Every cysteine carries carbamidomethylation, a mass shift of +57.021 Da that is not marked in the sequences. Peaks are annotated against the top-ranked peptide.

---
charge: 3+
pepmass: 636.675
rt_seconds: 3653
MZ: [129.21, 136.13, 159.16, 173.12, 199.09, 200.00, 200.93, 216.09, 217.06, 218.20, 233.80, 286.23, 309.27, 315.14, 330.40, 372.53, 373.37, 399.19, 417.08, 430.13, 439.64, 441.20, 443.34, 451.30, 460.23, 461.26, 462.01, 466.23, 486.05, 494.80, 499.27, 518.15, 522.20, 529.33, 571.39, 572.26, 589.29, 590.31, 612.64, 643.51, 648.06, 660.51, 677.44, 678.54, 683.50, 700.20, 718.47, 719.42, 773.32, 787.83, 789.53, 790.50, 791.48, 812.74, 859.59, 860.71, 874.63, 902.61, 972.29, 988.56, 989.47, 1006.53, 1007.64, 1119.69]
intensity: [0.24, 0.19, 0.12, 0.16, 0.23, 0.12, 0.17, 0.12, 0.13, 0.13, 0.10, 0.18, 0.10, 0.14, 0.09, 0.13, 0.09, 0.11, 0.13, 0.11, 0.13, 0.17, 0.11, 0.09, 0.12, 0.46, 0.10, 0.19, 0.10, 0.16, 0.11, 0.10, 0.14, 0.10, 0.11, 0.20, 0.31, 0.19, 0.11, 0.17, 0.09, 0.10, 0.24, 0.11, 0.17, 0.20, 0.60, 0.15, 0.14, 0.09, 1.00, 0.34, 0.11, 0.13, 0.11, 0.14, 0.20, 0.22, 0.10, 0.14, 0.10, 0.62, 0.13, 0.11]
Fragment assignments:
ion	m/z
y5	461.26
y6 +Q	589.29
y7 +E	718.47
y8 +A	789.53
y9 +L	902.61
b6	677.44
b9 +LSE	1006.53
b10 +L	1119.69
y1-H2O	129.21
y6-H2O	571.39
b4-NH3	460.23
b8-H2O	859.59
y6-NH3 or b5-H2O	572.26
y15^2 or b7-NH3	773.32
Y immonium	136.13
b6 M+1	678.54
y7 M+1	719.42
b9 M+1	1007.64
Peptide matches:
  KAYNLSLSELAEQSGVAK - almost certain, 99%
Modifications: none
Chemical formula: C83H138N22O29
Share of listed intensity explained: 45%
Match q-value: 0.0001
Species: Methylorubrum extorquens
Neutral mass: 1907.003 Da

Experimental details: The origin of the sample is Methylorubrum extorquens PA1. Experimental condition: strain: PA1; material: bacterial cells. Protein cleavage by trypsin. MS instrument: Orbitrap Fusion | fragmentation: HCD. The fragment scans are low resolution (about ±0.5 m/z).